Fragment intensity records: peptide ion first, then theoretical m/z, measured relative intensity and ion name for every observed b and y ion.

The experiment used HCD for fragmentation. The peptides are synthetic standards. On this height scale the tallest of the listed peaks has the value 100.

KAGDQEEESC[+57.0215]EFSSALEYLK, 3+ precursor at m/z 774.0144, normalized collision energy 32
1. 147.113 | 37 [y1]
2. 200.139 | 4 [b2]
3. 260.197 | 16 [y2]
4. 372.188 | 10 [b4]
5. 379.669 | 3 [b7++]
6. 423.260 | 29 [y3]
7. 444.191 | 11 [b8++]
8. 487.707 | 9 [b9++]
9. 500.246 | 10 [b5]
10. 552.303 | 31 [y4]
11. 629.289 | 23 [b6]
12. 632.243 | 9 [b11++]
13. 665.387 | 34 [y5]
14. 736.424 | 35 [y6]
15. 758.332 | 37 [b7]
16. 823.456 | 64 [y7]
17. 887.374 | 41 [b8]
18. 910.488 | 100 [y8]
19. 974.406 | 30 [b9]
20. 1057.556 | 62 [y9]
21. 1134.437 | 18 [b10]
22. 1186.599 | 20 [y10]
23. 1263.479 | 39 [b11]
24. 1346.630 | 3 [y11]

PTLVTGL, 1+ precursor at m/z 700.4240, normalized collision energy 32
1. 132.102 | 2 [y1]
2. 189.123 | 2 [y2]
3. 199.108 | 35 [b2]
4. 290.171 | 17 [y3]
5. 312.192 | 100 [b3]
6. 389.239 | 5 [y4]
7. 411.260 | 36 [b4]
8. 502.324 | 3 [y5]
9. 512.308 | 14 [b5]
10. 569.329 | 5 [b6]

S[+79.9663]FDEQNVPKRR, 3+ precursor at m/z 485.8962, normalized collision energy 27
1. 175.119 | 3 [y1]
2. 278.688 | 4 [y4++]
3. 328.222 | 2 [y5++]
4. 385.243 | 6 [y6++]
5. 449.272 | 16 [y7++]
6. 513.794 | 52 [y8++]
7. 556.368 | 2 [y4]
8. 571.307 | 100 [y9++]
9. 644.841 | 24 [y10++]

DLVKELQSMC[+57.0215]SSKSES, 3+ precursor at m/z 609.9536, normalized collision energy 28
1. 106.050 | 68 [y1]
2. 229.118 | 80 [b2]
3. 322.124 | 4 [y3]
4. 328.187 | 22 [b3]
5. 392.661 | 31 [y7++]
6. 413.737 | 16 [b7++]
7. 450.219 | 11 [y4]
8. 457.253 | 18 [b8++]
9. 458.181 | 14 [y8++]
10. 501.697 | 4 [y9++]
11. 537.251 | 20 [y5]
12. 585.324 | 15 [b5]
13. 624.284 | 58 [y6]
14. 698.408 | 34 [b6]
15. 750.837 | 15 [y13++]
16. 784.314 | 100 [y7]
17. 800.371 | 30 [y14++]
18. 826.467 | 22 [b7]
19. 861.906 | 13 [b15++]
20. 913.499 | 34 [b8]
21. 1002.387 | 16 [y9]
22. 1044.539 | 8 [b9]

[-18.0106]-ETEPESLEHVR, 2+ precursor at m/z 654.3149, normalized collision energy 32
1. 175.119 | 14 [y1]
2. 213.087 | 5 [b2]
3. 274.187 | 11 [y2]
4. 342.130 | 3 [b3]
5. 370.706 | 5 [y6++]
6. 411.246 | 24 [y3]
7. 435.227 | 2 [y7++]
8. 439.182 | 4 [b4]
9. 483.754 | 100 [y8++]
10. 540.289 | 26 [y4]
11. 568.225 | 4 [b5]
12. 653.373 | 18 [y5]
13. 655.257 | 2 [b6]
14. 740.405 | 47 [y6]
15. 869.448 | 16 [y7]
16. 966.500 | 32 [y8]
17. 1034.443 | 2 [b9]

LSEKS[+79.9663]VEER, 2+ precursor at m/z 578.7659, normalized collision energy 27
1. 175.119 | 31 [y1]
2. 201.123 | 18 [b2]
3. 304.162 | 62 [y2]
4. 330.166 | 7 [b3]
5. 414.187 | 23 [y6++]
6. 433.204 | 18 [y3]
7. 458.261 | 18 [b4]
8. 478.708 | 32 [y7++]
9. 522.224 | 100 [y8++]
10. 532.273 | 20 [y4]
11. 699.271 | 34 [y5]
12. 827.366 | 11 [y6]
13. 853.370 | 15 [b7]
14. 956.408 | 7 [y7]
15. 982.413 | 8 [b8]
16. 1043.441 | 7 [y8]

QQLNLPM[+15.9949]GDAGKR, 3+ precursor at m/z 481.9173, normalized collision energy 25
1. 175.119 | 3 [y1]
2. 216.140 | 2 [y4++]
3. 257.124 | 5 [b2]
4. 302.164 | 4 [y6++]
5. 360.235 | 2 [y3]
6. 375.682 | 2 [y7++]
7. 424.208 | 100 [y8++]
8. 431.272 | 6 [y4]
9. 480.750 | 28 [y9++]
10. 484.251 | 2 [b4]
11. 537.772 | 29 [y10++]
12. 546.299 | 2 [y5]
13. 594.314 | 32 [y11++]
14. 597.336 | 5 [b5]
15. 603.321 | 16 [y6]
16. 635.316 | 2 [b12++]
17. 658.343 | 5 [y12++]
18. 750.356 | 4 [y7]
19. 847.409 | 10 [y8]

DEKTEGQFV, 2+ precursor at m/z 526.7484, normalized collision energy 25
1. 118.086 | 35 [y1]
2. 245.077 | 21 [b2]
3. 265.155 | 100 [y2]
4. 373.172 | 4 [b3]
5. 393.213 | 1 [y3]
6. 394.675 | 27 [b7++]
7. 468.209 | 24 [b8++]
8. 474.219 | 4 [b4]
9. 579.277 | 1 [y5]
10. 603.262 | 13 [b5]
11. 660.284 | 4 [b6]
12. 680.325 | 3 [y6]
13. 788.342 | 91 [b7]
14. 808.420 | 22 [y7]
15. 935.411 | 30 [b8]

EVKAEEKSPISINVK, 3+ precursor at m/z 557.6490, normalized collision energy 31
1. 147.113 | 16 [y1]
2. 229.118 | 7 [b2]
3. 246.181 | 6 [y2]
4. 357.213 | 3 [b3]
5. 360.224 | 13 [y3]
6. 385.742 | 100 [y7++]
7. 407.719 | 1 [b7++]
8. 428.250 | 11 [b4]
9. 429.258 | 18 [y8++]
10. 451.235 | 6 [b8++]
11. 473.308 | 9 [y4]
12. 493.306 | 4 [y9++]
13. 557.827 | 5 [y10++]
14. 560.340 | 77 [y5]
15. 599.819 | 3 [b11++]
16. 622.348 | 5 [y11++]
17. 657.867 | 24 [y12++]
18. 673.424 | 30 [y6]
19. 686.336 | 8 [b6]
20. 713.383 | 4 [b13++]
21. 721.914 | 27 [y13++]
22. 770.477 | 78 [y7]
23. 814.430 | 10 [b7]
24. 857.509 | 26 [y8]
25. 901.463 | 6 [b8]
26. 985.604 | 2 [y9]

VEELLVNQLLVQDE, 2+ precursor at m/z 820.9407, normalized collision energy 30
1. 148.060 | 65 [y1]
2. 229.118 | 45 [b2]
3. 263.087 | 69 [y2]
4. 358.161 | 65 [b3]
5. 391.146 | 100 [y3]
6. 471.245 | 64 [b4]
7. 490.214 | 36 [y4]
8. 584.329 | 83 [b5]
9. 603.298 | 23 [y5]
10. 683.397 | 37 [b6]
11. 716.383 | 14 [y6]
12. 797.440 | 14 [b7]
13. 925.499 | 42 [b8]
14. 958.484 | 9 [y8]
15. 1038.583 | 39 [b9]
16. 1151.667 | 15 [b10]

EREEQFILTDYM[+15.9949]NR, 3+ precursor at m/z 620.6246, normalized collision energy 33
1. 175.119 | 5 [y1]
2. 286.151 | 3 [b2]
3. 289.162 | 4 [y2]
4. 300.134 | 2 [y4++]
5. 336.651 | 6 [b5++]
6. 408.171 | 3 [y6++]
7. 410.185 | 9 [b6++]
8. 415.194 | 2 [b3]
9. 436.197 | 7 [y3]
10. 464.713 | 1 [y7++]
11. 466.727 | 3 [b7++]
12. 544.236 | 10 [b4]
13. 573.793 | 2 [b9++]
14. 599.261 | 29 [y4]
15. 672.295 | 55 [b5]
16. 714.288 | 31 [y5]
17. 815.335 | 56 [y6]
18. 819.363 | 100 [b6]
19. 928.419 | 41 [y7]
20. 932.447 | 44 [b7]
21. 1041.503 | 3 [y8]
22. 1045.531 | 8 [b8]

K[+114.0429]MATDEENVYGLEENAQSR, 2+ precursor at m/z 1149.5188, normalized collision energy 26
1. 175.119 | 7 [y1]
2. 262.151 | 12 [y2]
3. 374.186 | 20 [b2]
4. 390.210 | 9 [y3]
5. 445.223 | 24 [b3]
6. 461.247 | 11 [y4]
7. 546.270 | 10 [b4]
8. 575.290 | 15 [y5]
9. 661.297 | 22 [b5]
10. 704.332 | 22 [y6]
11. 790.340 | 13 [b6]
12. 833.375 | 42 [y7]
13. 919.383 | 19 [b7]
14. 946.459 | 14 [y8]
15. 1003.480 | 80 [y9]
16. 1033.426 | 16 [b8]
17. 1132.494 | 66 [b9]
18. 1166.544 | 100 [y10]
19. 1265.612 | 19 [y11]
20. 1295.557 | 37 [b10]
21. 1352.579 | 5 [b11]
22. 1379.655 | 26 [y12]
23. 1465.663 | 18 [b12]
24. 1508.698 | 10 [y13]
25. 1594.705 | 7 [b13]
26. 1637.740 | 11 [y14]
27. 1723.748 | 3 [b14]
28. 1752.767 | 9 [y15]
29. 1853.815 | 8 [y16]
30. 1924.852 | 12 [y17]

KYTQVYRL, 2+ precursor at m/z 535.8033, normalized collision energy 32
1. 288.203 | 3 [y2]
2. 292.166 | 12 [b2]
3. 451.266 | 10 [y3]
4. 470.256 | 5 [b7++]
5. 550.335 | 16 [y4]
6. 620.340 | 2 [b5]
7. 678.393 | 23 [y5]
8. 779.441 | 100 [y6]
9. 942.504 | 84 [y7]